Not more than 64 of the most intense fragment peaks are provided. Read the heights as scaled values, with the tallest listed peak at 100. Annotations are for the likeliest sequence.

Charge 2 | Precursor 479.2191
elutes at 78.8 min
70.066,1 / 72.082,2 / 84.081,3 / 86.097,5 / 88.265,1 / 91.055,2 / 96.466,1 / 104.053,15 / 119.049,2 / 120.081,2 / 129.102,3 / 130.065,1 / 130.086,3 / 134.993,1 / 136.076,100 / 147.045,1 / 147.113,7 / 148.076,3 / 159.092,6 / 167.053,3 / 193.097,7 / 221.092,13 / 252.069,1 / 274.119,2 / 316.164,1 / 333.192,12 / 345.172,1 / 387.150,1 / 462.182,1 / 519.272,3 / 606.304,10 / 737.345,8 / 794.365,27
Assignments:
y1 147.113
y2 333.192
y3 519.272
y4 606.304
y5 737.345
y6 794.365
b2 221.092
y1-18 129.102
y1-17 130.086
y2-17 316.164
a2 193.097
internal SW 274.119
internal GMSW 462.182
Imm-K-17 84.081
Imm-M 104.053
Imm-Y 136.076
Imm-W 159.092
Possible sequences:
1. YGMSWWK | near certain
Mods: none
Theoretical neutral mass: 956.4215 Da
Matched intensity: 88%
Organism: Pristionchus pacificus

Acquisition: Species listed for the study: Caenorhabditis briggsae and Pristionchus pacificus. Recorded for this sample: material: whole animals (gravid adults); genotype: wild type; treatment: IgG control (rabbit IgG); time: adult; extract: immunoprecipitation. Proteins were digested with trypsin. Recorded with HCD fragmentation (instrument: Q Exactive Plus).